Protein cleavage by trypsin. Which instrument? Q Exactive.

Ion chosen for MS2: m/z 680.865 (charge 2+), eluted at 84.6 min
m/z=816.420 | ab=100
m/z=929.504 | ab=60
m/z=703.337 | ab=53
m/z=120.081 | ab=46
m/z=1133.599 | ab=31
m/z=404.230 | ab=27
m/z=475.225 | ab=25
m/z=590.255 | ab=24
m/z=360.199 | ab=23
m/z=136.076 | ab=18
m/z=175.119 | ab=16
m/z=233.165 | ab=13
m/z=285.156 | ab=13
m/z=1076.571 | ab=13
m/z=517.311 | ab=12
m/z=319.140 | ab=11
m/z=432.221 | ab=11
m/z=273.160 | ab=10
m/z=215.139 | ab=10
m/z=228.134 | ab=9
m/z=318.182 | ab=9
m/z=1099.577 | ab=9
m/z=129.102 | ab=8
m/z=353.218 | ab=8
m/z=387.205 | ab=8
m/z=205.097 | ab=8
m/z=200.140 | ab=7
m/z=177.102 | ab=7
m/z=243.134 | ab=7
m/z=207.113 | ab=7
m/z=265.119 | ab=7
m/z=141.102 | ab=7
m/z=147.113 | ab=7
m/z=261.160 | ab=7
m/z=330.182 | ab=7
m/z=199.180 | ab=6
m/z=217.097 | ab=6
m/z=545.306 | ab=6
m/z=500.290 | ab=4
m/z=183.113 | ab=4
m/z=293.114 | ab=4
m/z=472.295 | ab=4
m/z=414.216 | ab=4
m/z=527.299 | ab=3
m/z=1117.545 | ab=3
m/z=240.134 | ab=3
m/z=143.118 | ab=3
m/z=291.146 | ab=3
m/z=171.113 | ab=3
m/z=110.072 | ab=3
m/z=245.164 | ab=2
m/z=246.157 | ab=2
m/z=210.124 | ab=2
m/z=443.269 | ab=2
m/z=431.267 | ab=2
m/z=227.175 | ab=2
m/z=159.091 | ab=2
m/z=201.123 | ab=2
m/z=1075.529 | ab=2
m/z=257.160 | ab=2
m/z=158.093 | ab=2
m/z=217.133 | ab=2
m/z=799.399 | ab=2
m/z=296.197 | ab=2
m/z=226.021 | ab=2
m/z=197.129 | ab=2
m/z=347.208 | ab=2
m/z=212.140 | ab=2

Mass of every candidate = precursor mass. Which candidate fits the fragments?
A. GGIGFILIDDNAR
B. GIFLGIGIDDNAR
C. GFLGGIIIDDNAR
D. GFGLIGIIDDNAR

The answer is GGIGFILIDDNAR, option A. Ion matches (b and y): 14 for A, 9 for B, 12 for C and 9 for D.

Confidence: near certain
Peak labels: y1+ (175.119) | y2+ (246.157) | y3+ (360.199) | y4+ (475.225) | y5+ (590.255) | y6+ (703.337) | y7+ (816.420) | y8+ (929.504) | y9+ (1076.571) | y10+ (1133.599) | b3+ (228.134) | b4+ (285.156) | b5+ (432.221) | b6+ (545.306) | y1-NH3+ (158.093) | y7-NH3+ (799.399) | b3-H2O+ (210.124) | b5-H2O+ (414.216) | b6-H2O+ (527.299) | a3+ (200.140) | a4+ (257.160) | a5+ (404.230) | a6+ (517.311) | internal GI-CO (143.118) | internal GI (171.113) | internal GF-CO (177.102) | internal IL-CO (199.180) | internal GF (205.097) | internal IL (227.175) | internal FI-CO (233.165) | internal FI (261.160) | internal IGF (318.182) | internal IGFI (431.267) | immonium F (120.081)